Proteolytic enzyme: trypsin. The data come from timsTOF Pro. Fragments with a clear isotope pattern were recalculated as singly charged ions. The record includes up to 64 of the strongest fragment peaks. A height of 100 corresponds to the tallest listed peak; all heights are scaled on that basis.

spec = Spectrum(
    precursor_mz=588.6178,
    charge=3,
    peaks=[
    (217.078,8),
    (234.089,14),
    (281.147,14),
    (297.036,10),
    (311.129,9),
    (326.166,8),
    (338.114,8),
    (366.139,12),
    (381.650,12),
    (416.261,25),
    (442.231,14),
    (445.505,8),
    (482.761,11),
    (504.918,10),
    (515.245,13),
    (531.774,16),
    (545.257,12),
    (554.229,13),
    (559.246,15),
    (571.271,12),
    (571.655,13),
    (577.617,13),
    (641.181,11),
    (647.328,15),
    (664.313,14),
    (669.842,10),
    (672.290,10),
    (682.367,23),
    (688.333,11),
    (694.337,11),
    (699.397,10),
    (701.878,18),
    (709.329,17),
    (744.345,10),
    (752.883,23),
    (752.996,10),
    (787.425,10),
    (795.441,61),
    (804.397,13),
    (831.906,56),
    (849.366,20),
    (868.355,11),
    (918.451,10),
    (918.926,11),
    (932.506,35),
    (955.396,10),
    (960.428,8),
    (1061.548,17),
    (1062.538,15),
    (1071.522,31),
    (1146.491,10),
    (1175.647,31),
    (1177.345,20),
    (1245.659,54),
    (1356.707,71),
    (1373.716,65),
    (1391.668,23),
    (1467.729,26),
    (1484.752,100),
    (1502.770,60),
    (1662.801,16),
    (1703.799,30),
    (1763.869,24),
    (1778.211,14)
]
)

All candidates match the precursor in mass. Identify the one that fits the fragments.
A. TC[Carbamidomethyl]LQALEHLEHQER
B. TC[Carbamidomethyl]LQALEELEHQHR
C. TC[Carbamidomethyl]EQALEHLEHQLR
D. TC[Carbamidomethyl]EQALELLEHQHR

The answer is C.

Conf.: very high, 99%
Peak assignments: 1484.752 -> y12-H2O; 1356.707 -> y11-NH3; 1373.716 -> y11; 795.441 -> y6; 1502.770 -> y12; 831.906 -> y13²⁺; 1245.659 -> y10; 932.506 -> y7; 416.261 -> y3; 682.367 -> y5; 1061.548 -> y8; 1662.801 -> y13; 234.089 -> a2; 442.231 -> int. EQAL